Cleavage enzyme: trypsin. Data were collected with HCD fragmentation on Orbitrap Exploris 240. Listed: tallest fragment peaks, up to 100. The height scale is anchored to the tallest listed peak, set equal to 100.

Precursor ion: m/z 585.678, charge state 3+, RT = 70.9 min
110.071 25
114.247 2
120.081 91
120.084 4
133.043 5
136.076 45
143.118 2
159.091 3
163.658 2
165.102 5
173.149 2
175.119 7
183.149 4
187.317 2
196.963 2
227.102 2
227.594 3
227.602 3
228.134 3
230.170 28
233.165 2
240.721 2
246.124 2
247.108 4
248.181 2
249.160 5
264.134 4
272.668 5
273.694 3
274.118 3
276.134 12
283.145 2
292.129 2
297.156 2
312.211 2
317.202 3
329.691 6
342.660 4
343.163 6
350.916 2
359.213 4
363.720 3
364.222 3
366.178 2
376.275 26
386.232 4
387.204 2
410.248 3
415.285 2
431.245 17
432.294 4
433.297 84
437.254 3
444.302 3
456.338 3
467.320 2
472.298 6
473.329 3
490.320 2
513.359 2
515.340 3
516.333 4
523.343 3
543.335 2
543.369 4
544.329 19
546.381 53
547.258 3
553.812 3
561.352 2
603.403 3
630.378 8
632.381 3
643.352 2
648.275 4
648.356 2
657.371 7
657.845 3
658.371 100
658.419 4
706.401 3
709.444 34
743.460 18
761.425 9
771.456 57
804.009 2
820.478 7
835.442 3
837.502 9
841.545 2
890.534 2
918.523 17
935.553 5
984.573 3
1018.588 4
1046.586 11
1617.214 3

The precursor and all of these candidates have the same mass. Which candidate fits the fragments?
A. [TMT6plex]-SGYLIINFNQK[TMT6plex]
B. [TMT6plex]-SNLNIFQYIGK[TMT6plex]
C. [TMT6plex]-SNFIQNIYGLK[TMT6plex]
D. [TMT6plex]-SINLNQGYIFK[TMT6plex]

[TMT6plex]-SNLNIFQYIGK[TMT6plex], choice B.

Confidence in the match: 0.99
Peak identities: 120.081 [imm F], 136.076 [imm Y], 228.134 [int(NL)], 230.170 [whole tag], 264.134 [int(QY-CO)], 273.694 [y3(2+)], 276.134 [int(FQ)], 292.129 [int(QY)], 317.202 [b1], 376.275 [y1], 415.285 [y2-H2O], 431.245 [b2], 433.297 [y2], 516.333 [a3], 544.329 [b3], 546.381 [y3], 630.378 [a4], 658.371 [b4], 709.444 [y4], 743.460 [a5], 771.456 [b5], 820.478 [y5-NH3], 837.502 [y5], 890.534 [a6], 918.523 [b6], 984.573 [y6], 1018.588 [a7], 1046.586 [b7]